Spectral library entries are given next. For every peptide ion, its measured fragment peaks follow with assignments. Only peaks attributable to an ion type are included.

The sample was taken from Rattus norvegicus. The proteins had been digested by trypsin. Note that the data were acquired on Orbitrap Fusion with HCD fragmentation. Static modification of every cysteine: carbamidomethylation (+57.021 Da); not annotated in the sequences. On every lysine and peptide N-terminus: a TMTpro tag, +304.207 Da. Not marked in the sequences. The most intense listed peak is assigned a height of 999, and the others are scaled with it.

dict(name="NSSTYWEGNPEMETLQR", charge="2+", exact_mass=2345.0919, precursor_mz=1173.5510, msms=[(175.119, 738, "y1"), (227.103, 160, "PE internal"), (261.090, 125, "EM internal"), (303.177, 179, "y2"), (305.214, 521, "intact tag"), (362.136, 128, "MET internal"), (391.262, 140, "a1"), (416.262, 147, "y3"), (419.257, 843, "b1"), (478.294, 142, "a2"), (487.185, 231, "PEME internal"), (506.289, 411, "b2"), (517.309, 809, "y4"), (593.321, 539, "b3"), (646.351, 251, "y5"), (666.374, 181, "a4"), (676.359, 176, "b4-H2O"), (677.341, 130, "b4-NH3"), (694.368, 427, "b4"), (777.393, 473, "y6"), (829.437, 347, "a5"), (839.421, 239, "b5-H2O"), (857.432, 540, "b5"), (906.434, 172, "y7"), (1003.486, 999, "y8"), (1015.509, 134, "a6"), (1043.510, 321, "b6"), (1100.502, 239, "y9-NH3"), (1157.521, 161, "y10-NH3"), (1164.545, 154, "precursor-H2O 2+"), (1165.044, 250, "precursor-NH3 2+"), (1303.593, 364, "y11"), (1343.616, 271, "b9"), (1489.673, 317, "y12"), (1652.738, 205, "y13")])
Estimated confidence: secure

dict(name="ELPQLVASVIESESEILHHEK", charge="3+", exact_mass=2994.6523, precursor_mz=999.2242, msms=[(226.118, 276, "PQ internal"), (258.145, 123, "VAS internal"), (305.214, 287, "intact tag"), (339.202, 214, "LPQ internal"), (406.262, 195, "a1"), (427.744, 285, "y4 2+"), (434.257, 589, "b1"), (438.271, 130, "PQLV internal"), (443.249, 112, "SEIL internal"), (451.320, 939, "y1"), (484.286, 216, "y5 2+"), (509.309, 131, "PQLVA internal"), (519.346, 155, "a2"), (547.341, 999, "b2"), (562.350, 153, "y2-H2O"), (580.362, 503, "y2"), (648.864, 118, "y8 2+"), (717.421, 745, "y3"), (772.452, 696, "b4"), (854.479, 408, "y4"), (885.535, 355, "b5"), (967.563, 208, "y5"), (984.607, 237, "b6"), (1124.662, 232, "b8-H2O"), (1512.797, 145, "y10")])
Estimated confidence: secure

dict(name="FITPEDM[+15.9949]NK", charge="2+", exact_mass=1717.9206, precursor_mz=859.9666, msms=[(305.214, 369, "intact tag"), (342.129, 44, "PED internal"), (424.288, 357, "a1"), (451.320, 255, "y1"), (452.283, 999, "b1"), (527.263, 40, "y6 2+"), (537.372, 116, "a2"), (548.337, 31, "y2-NH3"), (565.366, 722, "b2"), (638.419, 77, "a3"), (648.400, 347, "b3-H2O"), (666.414, 588, "b3"), (712.398, 76, "y3"), (763.426, 101, "y4-CH4SO"), (827.425, 30, "y4"), (827.968, 527, "precursor-CH4SO 2+"), (864.513, 38, "a5"), (892.510, 61, "b5"), (979.541, 35, "a6"), (989.522, 512, "b6-H2O"), (1007.536, 186, "b6"), (1053.520, 134, "y6"), (1090.570, 178, "y7-CH4SO"), (1154.568, 33, "b7"), (1203.653, 87, "y8-CH4SO"), (1204.622, 33, "b8-CH4SO")])
Estimated confidence: secure

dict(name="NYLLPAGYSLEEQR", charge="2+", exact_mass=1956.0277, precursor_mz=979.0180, msms=[(136.076, 62, "immonium Y"), (158.092, 70, "y1-NH3"), (175.119, 380, "y1"), (226.119, 108, "PAG internal"), (286.151, 73, "y2-NH3"), (303.177, 414, "y2"), (305.214, 278, "intact tag"), (391.262, 75, "a1"), (414.209, 50, "y3-H2O"), (419.257, 609, "b1"), (432.220, 194, "y3"), (476.214, 72, "PAGYS internal"), (554.325, 311, "a2"), (582.320, 704, "b2"), (589.297, 65, "PAGYSL internal"), (667.409, 252, "a3"), (674.348, 49, "y5"), (695.404, 999, "b3"), (761.378, 60, "y6"), (780.494, 99, "a4"), (791.461, 59, "b4-NH3"), (808.488, 587, "b4"), (970.509, 75, "precursor-NH3 2+"), (981.464, 78, "y8"), (1052.500, 75, "y9"), (1132.526, 80, "y10-NH3"), (1149.552, 927, "y10"), (1262.636, 230, "y11"), (1375.720, 162, "y12"), (1538.776, 79, "y13")])
Estimated confidence: secure